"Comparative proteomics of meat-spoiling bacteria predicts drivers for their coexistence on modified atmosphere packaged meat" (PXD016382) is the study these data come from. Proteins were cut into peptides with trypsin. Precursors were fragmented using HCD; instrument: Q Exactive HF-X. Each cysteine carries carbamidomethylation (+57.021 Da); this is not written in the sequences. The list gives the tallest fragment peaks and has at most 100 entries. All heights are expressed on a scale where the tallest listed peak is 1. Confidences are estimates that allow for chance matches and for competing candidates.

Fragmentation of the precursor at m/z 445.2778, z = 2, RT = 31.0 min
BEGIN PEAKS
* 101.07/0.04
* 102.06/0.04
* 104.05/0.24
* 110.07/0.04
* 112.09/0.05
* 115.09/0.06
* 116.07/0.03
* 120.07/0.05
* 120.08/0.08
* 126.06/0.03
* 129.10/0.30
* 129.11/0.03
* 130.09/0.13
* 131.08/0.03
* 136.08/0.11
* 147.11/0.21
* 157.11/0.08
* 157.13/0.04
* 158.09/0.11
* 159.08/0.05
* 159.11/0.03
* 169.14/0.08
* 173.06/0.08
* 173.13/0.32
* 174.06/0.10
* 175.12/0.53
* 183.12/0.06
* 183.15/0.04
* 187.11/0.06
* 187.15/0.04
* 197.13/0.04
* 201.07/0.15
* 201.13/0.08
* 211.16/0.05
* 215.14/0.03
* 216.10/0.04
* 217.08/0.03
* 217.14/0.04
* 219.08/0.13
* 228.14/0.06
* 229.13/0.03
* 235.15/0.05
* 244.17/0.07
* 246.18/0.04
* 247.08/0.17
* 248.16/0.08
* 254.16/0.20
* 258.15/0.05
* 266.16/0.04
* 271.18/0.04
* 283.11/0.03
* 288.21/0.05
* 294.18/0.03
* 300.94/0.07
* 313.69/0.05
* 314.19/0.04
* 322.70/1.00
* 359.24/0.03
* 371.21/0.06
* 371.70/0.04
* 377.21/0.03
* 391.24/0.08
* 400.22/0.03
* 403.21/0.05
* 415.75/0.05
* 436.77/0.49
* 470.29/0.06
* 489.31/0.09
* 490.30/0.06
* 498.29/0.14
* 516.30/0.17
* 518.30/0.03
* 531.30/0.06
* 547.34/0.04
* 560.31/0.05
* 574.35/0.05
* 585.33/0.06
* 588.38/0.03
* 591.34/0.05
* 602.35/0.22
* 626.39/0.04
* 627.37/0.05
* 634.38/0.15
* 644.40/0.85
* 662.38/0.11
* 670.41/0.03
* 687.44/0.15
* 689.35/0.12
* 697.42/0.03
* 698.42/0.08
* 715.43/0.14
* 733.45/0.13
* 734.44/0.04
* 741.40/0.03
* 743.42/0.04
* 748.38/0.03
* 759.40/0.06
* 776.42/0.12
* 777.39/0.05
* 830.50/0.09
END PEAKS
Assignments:
175.12  y1+
288.21  y2+
359.24  y3+
634.38  y5+
733.45  y6+
266.16  b4++
602.35  b5+
715.43  b6+
157.11  y1-H2O+
158.09  y1-NH3+
271.18  y2-NH3+
585.33  b5-NH3+
697.42  b6-H2O+
698.42  b6-NH3+
129.11  a1+
574.35  a5+
687.44  a6+
436.77  precursor-NH3++
101.07  immonium Q
112.09  immonium R-NH3
120.08  immonium F
Top candidate: RVFQAIR (near certain, 99%)
Theoretical neutral mass: 888.5294 Da
Mass error: +13.1 ppm
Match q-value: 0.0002
Measured neutral mass: 888.541 Da